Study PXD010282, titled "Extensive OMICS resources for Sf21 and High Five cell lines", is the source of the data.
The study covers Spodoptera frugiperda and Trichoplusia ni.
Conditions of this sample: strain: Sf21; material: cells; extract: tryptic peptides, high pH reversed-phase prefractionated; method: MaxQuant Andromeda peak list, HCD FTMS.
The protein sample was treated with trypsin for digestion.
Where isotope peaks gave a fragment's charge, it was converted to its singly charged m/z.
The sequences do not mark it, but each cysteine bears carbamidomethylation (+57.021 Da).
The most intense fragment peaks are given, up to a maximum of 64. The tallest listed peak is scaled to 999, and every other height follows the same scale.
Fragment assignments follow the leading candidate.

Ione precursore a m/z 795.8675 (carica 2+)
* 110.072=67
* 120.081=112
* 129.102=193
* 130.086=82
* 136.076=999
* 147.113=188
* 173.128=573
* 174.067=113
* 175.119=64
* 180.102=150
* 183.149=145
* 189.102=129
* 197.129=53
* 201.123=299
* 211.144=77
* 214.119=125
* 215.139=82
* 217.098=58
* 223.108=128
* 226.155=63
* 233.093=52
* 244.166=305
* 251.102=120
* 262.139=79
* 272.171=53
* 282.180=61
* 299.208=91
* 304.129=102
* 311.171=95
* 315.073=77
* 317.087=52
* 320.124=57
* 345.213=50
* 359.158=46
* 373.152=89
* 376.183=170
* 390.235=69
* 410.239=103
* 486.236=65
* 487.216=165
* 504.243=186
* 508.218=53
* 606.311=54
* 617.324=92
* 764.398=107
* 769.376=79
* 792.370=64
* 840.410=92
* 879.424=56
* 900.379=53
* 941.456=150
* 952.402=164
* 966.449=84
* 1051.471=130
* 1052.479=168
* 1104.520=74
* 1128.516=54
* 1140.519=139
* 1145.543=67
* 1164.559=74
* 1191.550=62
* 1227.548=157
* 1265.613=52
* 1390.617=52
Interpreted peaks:
| m/z | ion |
|---|---|
| 147.11 | y1+ |
| 262.14 | y2+ |
| 376.18 | y3+ |
| 504.24 | y4+ |
| 617.32 | y5+ |
| 764.40 | y6+ |
| 879.42 | y7+ |
| 966.45 | y8+ |
| 1140.52 | y10+ |
| 1227.55 | y11+ |
| 1390.62 | y12+ |
| 201.12 | b2+ |
| 129.10 | y1-H2O+ |
| 130.09 | y1-NH3+ |
| 359.16 | y3-NH3+ |
| 486.24 | y4-H2O+ |
| 487.22 | y4-NH3+ |
| 173.13 | a2+ |
| 223.11 | internal-YS-CO |
| 233.09 | internal-YS-H2O |
| 251.10 | internal-YS |
| 120.08 | imm(F) |
| 136.08 | imm(Y) |
Best match: SLYSSSSDFIQNDK
Chance of being right: 99%
PTMs: none; Chemical formula: C68H103N17O27; Residues whose order the peaks leave open: S1-L2